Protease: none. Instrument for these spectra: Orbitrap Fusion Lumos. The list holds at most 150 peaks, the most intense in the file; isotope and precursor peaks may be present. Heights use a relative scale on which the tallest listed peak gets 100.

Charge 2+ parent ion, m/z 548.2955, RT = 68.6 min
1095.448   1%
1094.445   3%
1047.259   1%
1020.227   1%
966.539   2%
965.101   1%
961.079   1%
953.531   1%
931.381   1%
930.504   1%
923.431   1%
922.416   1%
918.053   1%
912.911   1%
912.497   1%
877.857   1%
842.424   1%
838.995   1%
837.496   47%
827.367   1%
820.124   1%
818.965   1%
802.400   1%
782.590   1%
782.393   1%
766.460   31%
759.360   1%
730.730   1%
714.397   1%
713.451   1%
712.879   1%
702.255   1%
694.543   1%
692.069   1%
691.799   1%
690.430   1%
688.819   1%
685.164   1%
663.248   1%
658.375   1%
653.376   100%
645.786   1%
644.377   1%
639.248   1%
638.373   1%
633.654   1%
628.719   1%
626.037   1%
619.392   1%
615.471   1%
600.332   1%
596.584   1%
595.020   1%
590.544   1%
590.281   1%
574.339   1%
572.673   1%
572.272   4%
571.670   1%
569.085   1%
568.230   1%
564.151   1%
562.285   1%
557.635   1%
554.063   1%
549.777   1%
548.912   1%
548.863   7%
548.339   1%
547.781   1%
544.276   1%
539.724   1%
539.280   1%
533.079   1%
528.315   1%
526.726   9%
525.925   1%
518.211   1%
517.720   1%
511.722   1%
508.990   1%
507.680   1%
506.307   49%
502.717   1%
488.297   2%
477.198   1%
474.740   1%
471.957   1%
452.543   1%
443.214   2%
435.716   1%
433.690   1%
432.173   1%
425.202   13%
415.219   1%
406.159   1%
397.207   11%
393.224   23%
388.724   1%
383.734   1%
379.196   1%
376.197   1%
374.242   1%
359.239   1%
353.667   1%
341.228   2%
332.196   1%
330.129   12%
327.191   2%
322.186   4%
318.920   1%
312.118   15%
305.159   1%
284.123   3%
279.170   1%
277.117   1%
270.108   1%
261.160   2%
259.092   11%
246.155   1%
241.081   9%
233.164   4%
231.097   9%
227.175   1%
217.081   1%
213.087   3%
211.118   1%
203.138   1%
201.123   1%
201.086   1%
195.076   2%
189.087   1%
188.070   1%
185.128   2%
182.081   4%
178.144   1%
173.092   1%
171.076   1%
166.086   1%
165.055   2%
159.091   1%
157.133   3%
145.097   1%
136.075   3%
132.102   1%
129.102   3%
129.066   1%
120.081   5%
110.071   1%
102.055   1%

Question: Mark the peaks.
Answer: a1 at 102.055; imm F at 120.081; int AL-CO at 157.133; y1 at 166.086; int EA-CO at 173.092; int AL at 185.128; int EA at 201.086; a2 at 231.097; int LF-CO at 233.164; b2-H2O at 241.081; b2 at 259.092; int LF at 261.160; y2-NH3 at 305.159; b3-H2O at 312.118; y2 at 322.186; y5++ at 327.191; b3 at 330.129; int ALF at 332.196; int IAR at 341.228; int LFI at 374.242; y3-NH3 at 376.197; y6++ at 383.734; y3 at 393.224; a4 at 415.219; b4-H2O at 425.202; b4 at 443.214; y4-H2O at 488.297; y4 at 506.307; a5 at 562.285; b5-H2O at 572.272; b5 at 590.281; y5 at 653.376; y6 at 766.460; y7 at 837.496; b8-H2O at 912.497; b8 at 930.504; y8 at 966.539

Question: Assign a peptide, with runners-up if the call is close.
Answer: {"EEALFIARF": "99%"}

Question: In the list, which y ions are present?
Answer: y1, y2, y3, y4, y5, y6, y7 and y8.

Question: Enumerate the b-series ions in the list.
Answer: b2, b3, b4, b5 and b8.

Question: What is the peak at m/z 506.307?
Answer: For m/z 506.307, the assignment is y4: the last 4 residues (IARF), charge 1+.

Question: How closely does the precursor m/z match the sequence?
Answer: Theory gives m/z 548.2953; the error is then +0.4 ppm.